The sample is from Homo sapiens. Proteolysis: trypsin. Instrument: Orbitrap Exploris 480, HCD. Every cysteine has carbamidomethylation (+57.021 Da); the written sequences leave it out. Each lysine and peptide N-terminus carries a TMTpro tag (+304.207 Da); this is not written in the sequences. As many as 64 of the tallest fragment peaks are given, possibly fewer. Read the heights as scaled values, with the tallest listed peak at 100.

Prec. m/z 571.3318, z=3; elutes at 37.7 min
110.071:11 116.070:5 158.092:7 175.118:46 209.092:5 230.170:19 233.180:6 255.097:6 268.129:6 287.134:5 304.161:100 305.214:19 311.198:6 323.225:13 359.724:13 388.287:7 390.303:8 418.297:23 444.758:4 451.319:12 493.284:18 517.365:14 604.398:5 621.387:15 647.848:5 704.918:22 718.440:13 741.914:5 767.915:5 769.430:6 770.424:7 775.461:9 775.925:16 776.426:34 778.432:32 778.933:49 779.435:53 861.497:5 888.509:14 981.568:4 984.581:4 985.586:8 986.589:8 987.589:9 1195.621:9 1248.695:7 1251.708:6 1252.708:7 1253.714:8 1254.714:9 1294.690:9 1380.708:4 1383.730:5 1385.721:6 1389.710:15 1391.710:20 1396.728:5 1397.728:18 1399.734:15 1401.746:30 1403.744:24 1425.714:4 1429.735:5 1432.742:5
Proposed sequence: LVSQEKDER, high, 99%
Modified residues: only the fixed ones | Formula: C61[13C]14H128N16[15N]4O24 | Monoisotopic mass: 1710.9761 Da | Precursor mass error: -1.5 ppm | Explained intensity: 32% | Bonds covered: 6 of 8 | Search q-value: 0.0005 | Taxon: Homo sapiens | Measured neutral mass: 1710.974 Da | Stretches of unproven order: Q4-E5, K6-D7
Matched peaks: y1-17 158.092, y1 175.118, y2-17 287.134, y2 304.161, tag ion 305.214, a1 390.303, b1 418.297, b2 517.365, b3 604.398, y8^2 647.848, b7^2 704.918, b8^2 769.430, b5 861.497, y7 1195.621, y8 1294.690